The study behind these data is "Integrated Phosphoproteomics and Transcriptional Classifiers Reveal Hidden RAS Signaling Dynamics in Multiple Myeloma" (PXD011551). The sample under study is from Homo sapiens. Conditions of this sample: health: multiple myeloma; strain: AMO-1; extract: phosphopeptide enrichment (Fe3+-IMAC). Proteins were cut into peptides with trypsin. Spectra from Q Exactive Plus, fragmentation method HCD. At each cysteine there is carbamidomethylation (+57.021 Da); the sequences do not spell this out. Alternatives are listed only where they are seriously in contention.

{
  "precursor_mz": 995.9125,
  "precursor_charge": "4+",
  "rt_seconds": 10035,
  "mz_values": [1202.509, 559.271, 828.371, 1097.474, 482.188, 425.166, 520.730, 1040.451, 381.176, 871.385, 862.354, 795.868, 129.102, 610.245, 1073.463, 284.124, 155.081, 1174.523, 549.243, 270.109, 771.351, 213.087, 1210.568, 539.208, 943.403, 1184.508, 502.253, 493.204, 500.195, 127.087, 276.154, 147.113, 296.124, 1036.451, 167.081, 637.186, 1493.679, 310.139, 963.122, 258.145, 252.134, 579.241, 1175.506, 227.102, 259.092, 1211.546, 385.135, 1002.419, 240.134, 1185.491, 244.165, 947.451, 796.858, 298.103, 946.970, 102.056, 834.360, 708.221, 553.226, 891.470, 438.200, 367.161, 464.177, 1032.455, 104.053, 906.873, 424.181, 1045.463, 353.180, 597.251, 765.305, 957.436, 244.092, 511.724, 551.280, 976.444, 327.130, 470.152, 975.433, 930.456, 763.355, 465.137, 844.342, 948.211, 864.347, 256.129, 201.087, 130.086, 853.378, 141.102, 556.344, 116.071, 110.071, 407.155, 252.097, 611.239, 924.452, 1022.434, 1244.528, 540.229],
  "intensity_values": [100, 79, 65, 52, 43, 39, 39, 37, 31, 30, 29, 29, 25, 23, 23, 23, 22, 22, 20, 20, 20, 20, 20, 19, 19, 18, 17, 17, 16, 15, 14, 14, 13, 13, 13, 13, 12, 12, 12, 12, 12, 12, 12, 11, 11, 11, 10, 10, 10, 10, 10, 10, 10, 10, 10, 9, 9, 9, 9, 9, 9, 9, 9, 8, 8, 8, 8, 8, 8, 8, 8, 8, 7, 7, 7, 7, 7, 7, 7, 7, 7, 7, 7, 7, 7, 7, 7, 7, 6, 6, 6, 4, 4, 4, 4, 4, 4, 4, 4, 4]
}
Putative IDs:
* EELRGGGGDMAEPS(+79.97)EAGDAPPDDGPPGELGPDGPDGPEEK 0.90
Formula: C160H243N44O71PS
Calculated mass: 3979.6215 Da
Error: -0.2 ppm
Intensity explained: 72%
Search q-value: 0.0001
Organism: Homo sapiens
Measured neutral mass: 3979.621 Da
Fragment matches: 102.056: a(1), 104.053: immonium M, 127.087: GP-CO internal, 129.102: y(1)-H2O, 130.086: y(1)-NH3, 147.113: y(1), 155.081: GP internal, 201.087: AE internal, 213.087: PD internal, 227.102: EP internal, 244.092: AGD internal, 252.134: GPP internal, 256.129: b(4)-NH3++, 258.145: y(2)-H2O, 259.092: b(2), 270.109: DGP internal, 276.154: y(2), 284.124: DAP internal, 310.139: PPD internal, 327.130: GPDG internal, 367.161: DGPP internal, 381.176: DAPP internal, 385.135: PDDG internal, 425.166: PPDD internal, 465.137: AEPS(+79.97) internal, 482.188: PPDDG internal, 493.204: b(10)-NH3++, 502.253: y(4), 511.724: y(10)-H2O++, 520.730: y(10)++, 539.208: PDGPDG internal, 540.229: y(11)-H2O++, 549.243: y(11)++, 551.280: PPGELG internal, 559.271: y(5), 579.241: PPDDGP internal, 637.186: PS(+79.97)EAGD internal, 771.351: y(7), 795.868: y(16)++, 828.371: y(8), 853.378: b(9)-H2O, 871.385: b(9), 943.403: y(9), 1002.419: b(10), 1022.434: y(10)-H2O, 1036.451: y(21)++, 1040.451: y(10), 1073.463: b(11), 1097.474: y(11), 1184.508: b(12)-H2O, 1185.491: b(12)-NH3, 1202.509: b(12), 1210.568: y(12), 1493.679: y(15)